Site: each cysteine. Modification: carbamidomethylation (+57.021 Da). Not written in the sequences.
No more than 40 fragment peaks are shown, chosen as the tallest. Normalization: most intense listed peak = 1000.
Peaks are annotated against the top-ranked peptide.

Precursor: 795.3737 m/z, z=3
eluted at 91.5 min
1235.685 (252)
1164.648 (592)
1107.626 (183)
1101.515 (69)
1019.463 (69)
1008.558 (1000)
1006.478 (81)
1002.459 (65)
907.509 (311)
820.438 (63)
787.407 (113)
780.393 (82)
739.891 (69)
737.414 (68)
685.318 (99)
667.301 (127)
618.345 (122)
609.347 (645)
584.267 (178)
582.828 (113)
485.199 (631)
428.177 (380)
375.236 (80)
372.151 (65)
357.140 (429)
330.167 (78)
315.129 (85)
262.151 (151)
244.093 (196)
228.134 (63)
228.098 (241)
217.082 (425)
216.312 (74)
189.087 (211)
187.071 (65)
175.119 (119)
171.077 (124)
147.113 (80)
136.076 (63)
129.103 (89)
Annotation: 147.113 [y1 +K] | 1002.459 [y8] | 1101.515 [y9 +V] | 217.082 [b2 +SE] | 330.167 [b3 +L] | 129.103 [y1-H2O] | 1019.463 [y17-NH3++] | 189.087 [a2]
Candidate: SELDTIDSQHR[Deamidated]VHEDIEMTK
ID confidence: low, 55%
Lower-ranked matches: SELDTIDSQ[Deamidated]HRVHEDIEMTK, very low, 10%
Localization is not certain.

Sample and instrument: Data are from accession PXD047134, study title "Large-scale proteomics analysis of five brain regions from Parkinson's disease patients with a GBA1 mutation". Derived from Homo sapiens. Sample details: material: brain tissue; clinical group: idiopathic Parkinson's disease. Protease: trypsin. Which instrument and fragmentation? Q Exactive HF and HCD.